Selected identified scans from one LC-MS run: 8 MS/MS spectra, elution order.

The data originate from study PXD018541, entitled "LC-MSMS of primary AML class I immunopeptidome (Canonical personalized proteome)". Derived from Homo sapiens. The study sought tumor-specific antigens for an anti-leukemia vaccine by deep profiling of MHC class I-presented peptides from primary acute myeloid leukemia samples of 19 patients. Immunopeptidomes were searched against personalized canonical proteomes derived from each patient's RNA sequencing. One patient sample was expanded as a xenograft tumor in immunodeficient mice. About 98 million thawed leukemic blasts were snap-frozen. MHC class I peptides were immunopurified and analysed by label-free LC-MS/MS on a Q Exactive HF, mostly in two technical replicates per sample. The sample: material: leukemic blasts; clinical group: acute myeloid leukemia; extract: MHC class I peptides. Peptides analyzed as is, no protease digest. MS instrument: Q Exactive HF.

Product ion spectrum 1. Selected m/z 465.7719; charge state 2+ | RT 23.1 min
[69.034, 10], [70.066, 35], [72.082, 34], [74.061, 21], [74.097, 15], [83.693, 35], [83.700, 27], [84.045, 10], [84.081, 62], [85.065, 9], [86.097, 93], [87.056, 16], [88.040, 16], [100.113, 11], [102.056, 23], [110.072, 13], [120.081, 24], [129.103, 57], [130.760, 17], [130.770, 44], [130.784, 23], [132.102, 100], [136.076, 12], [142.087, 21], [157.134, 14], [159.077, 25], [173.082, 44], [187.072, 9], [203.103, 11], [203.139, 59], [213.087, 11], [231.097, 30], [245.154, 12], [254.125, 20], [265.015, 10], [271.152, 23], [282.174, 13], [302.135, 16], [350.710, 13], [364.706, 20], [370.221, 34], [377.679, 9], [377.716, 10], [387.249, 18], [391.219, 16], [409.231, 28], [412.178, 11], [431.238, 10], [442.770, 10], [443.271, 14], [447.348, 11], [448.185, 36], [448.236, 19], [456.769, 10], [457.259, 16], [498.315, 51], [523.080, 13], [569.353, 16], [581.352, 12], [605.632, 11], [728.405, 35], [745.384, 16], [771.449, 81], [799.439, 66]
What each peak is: 132.102 y1 +L; 203.139 y2 +A; 271.152 b2 +NR; 370.221 b3 +V; 498.315 b4 +K; 728.405 b6 +TE; 364.706 b6 2+; 799.439 b7 +A; 254.125 b2-NH3; 581.352 b5-H2O; 391.219 b7-H2O 2+; 87.056 a1; 771.449 a7; 456.769 parent-H2O 2+; 457.259 parent-NH3 2+; 302.135 int TEA; 72.082 V immonium; 74.061 T immonium; 84.045 E-H2O immonium; 84.081 K-NH3 immonium; 86.097 L/I immonium; 102.056 E immonium
Suggested sequence: NRVKTEAL (good)

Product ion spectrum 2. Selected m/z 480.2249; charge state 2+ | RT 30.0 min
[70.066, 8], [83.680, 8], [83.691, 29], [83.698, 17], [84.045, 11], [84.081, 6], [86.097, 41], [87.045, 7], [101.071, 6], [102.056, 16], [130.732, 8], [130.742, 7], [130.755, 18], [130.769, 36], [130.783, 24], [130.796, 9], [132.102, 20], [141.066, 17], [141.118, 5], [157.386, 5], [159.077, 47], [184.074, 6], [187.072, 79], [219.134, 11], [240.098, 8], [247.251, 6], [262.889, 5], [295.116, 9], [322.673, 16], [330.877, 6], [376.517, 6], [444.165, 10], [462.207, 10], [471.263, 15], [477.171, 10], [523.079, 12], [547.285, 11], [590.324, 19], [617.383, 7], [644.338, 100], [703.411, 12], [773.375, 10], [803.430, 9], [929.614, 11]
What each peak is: 132.102 y1 +L; 219.134 y2 +S; 547.285 y5 +GRD; 644.338 y6 +P; 322.673 y6 2+; 773.375 y7 +E; 187.072 b2 +GE; 159.077 a2; 70.066 P immonium; 84.045 E-H2O immonium; 86.097 L/I immonium; 102.056 E immonium
Suggested sequence: GEEPGRDSL (firm)

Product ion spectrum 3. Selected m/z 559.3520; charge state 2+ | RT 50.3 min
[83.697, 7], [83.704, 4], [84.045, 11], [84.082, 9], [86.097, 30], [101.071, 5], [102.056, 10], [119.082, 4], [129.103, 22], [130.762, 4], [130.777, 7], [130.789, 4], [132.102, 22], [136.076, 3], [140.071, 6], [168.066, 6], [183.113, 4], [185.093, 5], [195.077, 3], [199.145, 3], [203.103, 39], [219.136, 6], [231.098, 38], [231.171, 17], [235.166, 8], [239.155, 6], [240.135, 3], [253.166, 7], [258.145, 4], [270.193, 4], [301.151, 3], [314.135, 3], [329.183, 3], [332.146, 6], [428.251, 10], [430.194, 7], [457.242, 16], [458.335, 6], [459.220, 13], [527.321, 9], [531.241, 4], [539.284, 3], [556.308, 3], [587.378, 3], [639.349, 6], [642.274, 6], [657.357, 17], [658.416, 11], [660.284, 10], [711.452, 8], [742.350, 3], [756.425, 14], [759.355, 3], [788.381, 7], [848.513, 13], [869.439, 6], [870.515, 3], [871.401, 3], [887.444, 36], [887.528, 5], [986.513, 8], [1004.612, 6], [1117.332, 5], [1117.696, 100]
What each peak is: 132.102 y1 +L; 231.171 y2 +V; 711.452 y6; 848.513 y7 +H; 1004.612 y8 +R; 270.193 b2 +LR; 887.528 b7; 253.166 b2-NH3; 870.515 b7-NH3; 1117.696 parent; 86.097 L/I immonium
Suggested sequence: LRHPRINVL (firm)
Further peaks fit a co-eluting peptide: TETQAEKVVL (2+), giving 231.098 b2; 332.146 b3; 458.335 y4; 531.241 b5; 587.378 y5; 658.416 y6; 660.284 b6; 788.381 b7; 887.444 b8; 986.513 b9

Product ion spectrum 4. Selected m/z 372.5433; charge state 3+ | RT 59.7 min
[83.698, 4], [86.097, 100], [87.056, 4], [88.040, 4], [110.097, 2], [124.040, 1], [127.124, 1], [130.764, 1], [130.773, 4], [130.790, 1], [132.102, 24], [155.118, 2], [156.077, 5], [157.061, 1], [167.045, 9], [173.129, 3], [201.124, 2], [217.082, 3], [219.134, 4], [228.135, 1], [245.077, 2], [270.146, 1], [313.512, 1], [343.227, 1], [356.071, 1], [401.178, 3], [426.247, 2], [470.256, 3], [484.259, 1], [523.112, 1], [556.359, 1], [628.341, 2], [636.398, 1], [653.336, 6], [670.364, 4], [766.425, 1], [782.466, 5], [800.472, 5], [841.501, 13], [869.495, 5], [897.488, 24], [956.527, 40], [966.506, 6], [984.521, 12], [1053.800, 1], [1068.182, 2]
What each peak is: 132.102 y1 +L; 219.134 y2 +S; 245.077 b2 +DE; 401.178 b3 +R; 670.364 b5 +LR; 897.488 b7 +IN; 984.521 b8 +S; 201.124 y2-H2O; 653.336 b5-NH3; 766.425 b6-NH3; 966.506 b8-H2O; 88.040 a1; 217.082 a2; 869.495 a7; 956.527 a8; 228.135 int IN; 86.097 L/I immonium; 87.056 N immonium
Suggested sequence: DERLRINSL (firm)

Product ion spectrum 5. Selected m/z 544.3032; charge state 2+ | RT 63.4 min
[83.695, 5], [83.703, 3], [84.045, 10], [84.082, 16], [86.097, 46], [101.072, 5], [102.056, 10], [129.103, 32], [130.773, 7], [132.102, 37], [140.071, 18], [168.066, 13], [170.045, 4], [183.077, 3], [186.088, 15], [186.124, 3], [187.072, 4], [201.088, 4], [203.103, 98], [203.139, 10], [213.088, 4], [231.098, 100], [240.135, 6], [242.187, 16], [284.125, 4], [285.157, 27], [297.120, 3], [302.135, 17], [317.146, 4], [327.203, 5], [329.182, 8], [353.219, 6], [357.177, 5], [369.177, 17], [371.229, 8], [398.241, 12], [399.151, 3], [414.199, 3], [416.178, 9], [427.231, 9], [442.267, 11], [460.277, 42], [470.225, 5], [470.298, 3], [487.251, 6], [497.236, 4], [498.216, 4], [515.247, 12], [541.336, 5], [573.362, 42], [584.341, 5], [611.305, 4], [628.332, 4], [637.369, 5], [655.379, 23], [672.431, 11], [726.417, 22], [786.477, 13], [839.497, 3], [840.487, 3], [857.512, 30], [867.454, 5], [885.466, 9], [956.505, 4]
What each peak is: 132.102 y1 +L; 203.139 y2 +A; 460.277 y4 +KE; 573.362 y5 +I; 672.431 y6 +V; 786.477 y7 +N; 857.512 y8 +A; 231.098 b2 +TE; 302.135 b3 +A; 416.178 b4 +N; 515.247 b5 +V; 628.332 b6 +I; 885.466 b8 +KE; 956.505 b9 +A; 442.267 y4-H2O; 839.497 y8-H2O; 840.487 y8-NH3; 213.088 b2-H2O; 284.125 b3-H2O; 399.151 b4-NH3; 497.236 b5-H2O; 498.216 b5-NH3; 611.305 b6-NH3; 867.454 b8-H2O; 203.103 a2; 487.251 a5; 183.077 int EA-H2O; 186.088 int AN; 201.088 int EA; 242.187 int IK; 285.157 int ANV; 327.203 int NVI; 329.182 int KEA; 353.219 int IKE-H2O; 371.229 int IKE; 398.241 int ANVI; 414.199 int EANV; 470.298 int VIKE; 84.045 E-H2O immonium; 84.082 K-NH3 immonium; 86.097 L/I immonium; 102.056 E immonium
Suggested sequence: TEANVIKEAL (firm)

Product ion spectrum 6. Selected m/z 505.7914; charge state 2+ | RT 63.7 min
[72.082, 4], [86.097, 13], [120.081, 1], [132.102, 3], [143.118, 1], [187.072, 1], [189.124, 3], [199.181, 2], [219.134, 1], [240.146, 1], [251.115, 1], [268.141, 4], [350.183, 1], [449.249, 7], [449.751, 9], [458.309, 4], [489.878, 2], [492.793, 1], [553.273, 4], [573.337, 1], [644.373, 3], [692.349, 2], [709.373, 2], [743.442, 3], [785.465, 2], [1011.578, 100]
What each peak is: 132.102 y1 +L; 189.124 y2 +G; 458.309 y4 +RL; 573.337 y5 +D; 644.373 y6 +A; 743.442 y7 +V; 268.141 b2 +[Gln->pyro-Glu]-QR; 553.273 b5 +VAD; 709.373 b6 +R; 251.115 b2-NH3; 350.183 b3-NH3; 692.349 b6-NH3; 240.146 a2; 72.082 V immonium; 86.097 L/I immonium
Suggested sequence: [Gln->pyro-Glu]-QRVADRLGL (firm)

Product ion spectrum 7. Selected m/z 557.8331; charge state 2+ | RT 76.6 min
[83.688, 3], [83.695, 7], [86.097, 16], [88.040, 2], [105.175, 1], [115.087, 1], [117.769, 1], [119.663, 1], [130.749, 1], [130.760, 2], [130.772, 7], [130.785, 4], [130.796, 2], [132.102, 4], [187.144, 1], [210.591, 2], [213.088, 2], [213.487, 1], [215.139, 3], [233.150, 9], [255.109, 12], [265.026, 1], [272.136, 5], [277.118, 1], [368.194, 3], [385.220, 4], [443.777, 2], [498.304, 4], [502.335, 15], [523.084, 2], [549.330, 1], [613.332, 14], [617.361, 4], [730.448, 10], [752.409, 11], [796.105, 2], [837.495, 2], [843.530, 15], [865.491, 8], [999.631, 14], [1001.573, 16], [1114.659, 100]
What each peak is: 132.102 y1 +L; 233.150 y2 +T; 502.335 y4 +RI; 617.361 y5 +D; 730.448 y6 +I; 843.530 y7 +L; 999.631 y8 +R; 272.136 b2 +DR; 385.220 b3 +L; 498.304 b4 +I; 613.332 b5 +D; 215.139 y2-H2O; 255.109 b2-NH3; 368.194 b3-NH3; 752.409 b6-NH3; 865.491 b7-NH3; 88.040 a1; 1114.659 parent; 86.097 L/I immonium
Suggested sequence: DRLIDRITL (firm)

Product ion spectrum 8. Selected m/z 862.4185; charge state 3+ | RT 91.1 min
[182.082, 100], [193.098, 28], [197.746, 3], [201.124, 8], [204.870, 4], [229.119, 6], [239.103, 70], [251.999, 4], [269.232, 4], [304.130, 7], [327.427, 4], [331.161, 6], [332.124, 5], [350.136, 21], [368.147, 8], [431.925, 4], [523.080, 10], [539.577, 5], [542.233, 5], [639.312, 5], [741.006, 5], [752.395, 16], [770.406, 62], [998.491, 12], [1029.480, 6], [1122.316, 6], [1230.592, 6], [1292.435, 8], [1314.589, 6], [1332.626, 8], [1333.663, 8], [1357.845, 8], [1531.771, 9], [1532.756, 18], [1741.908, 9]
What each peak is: 182.082 y1 +Y; 239.103 y2 +G; 368.147 y3 +E; 331.161 b3 +KDS; 770.406 b7; 1531.771 b14; 350.136 y3-H2O; 639.312 b6-H2O; 752.395 b7-H2O; 201.124 int TV; 229.119 int VE
Suggested sequence: KDSPQTIPTYTDALHVYSTVEGY (good)